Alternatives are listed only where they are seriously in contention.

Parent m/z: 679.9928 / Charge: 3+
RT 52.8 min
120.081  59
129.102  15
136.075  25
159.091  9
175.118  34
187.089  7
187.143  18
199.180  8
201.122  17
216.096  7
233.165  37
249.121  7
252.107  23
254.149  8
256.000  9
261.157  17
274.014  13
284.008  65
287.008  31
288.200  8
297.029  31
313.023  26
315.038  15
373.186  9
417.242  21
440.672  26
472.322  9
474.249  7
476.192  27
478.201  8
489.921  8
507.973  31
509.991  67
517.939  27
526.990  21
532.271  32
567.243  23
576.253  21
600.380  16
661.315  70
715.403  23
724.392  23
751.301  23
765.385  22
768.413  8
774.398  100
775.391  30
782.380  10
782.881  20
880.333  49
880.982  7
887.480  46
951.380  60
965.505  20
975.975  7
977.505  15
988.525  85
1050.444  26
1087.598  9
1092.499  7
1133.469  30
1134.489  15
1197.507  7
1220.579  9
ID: HNPESGEEAVTLLEDLER
Probability: 99%
Competing matches: nothing close
Mods: none; Elemental formula: C85H136N24O34; Share of listed intensity explained: 48%; Organism: Homo sapiens; Observed mass: 2036.957 Da; Order taken from the database: H1-N2, P3-E4, S5-E7, L16-E17
Peak labels: 175.118 -> y1; 417.242 -> y3; 532.271 -> y4; 661.315 -> y5; 774.398 -> y6; 887.480 -> y7; 988.525 -> y8; 1087.598 -> y9; 252.107 -> b2; 478.201 -> b4; 751.301 -> b7; 880.333 -> b8; 440.672 -> b8^2+; 951.380 -> b9; 476.192 -> b9^2+; 1050.444 -> b10; 576.253 -> b11^2+; 1133.469 -> b11-H2O; 1134.489 -> b11-NH3; 567.243 -> b11-H2O^2+; 201.122 -> internal VT

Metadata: The sample was taken from Homo sapiens. The experiment used HCD for fragmentation.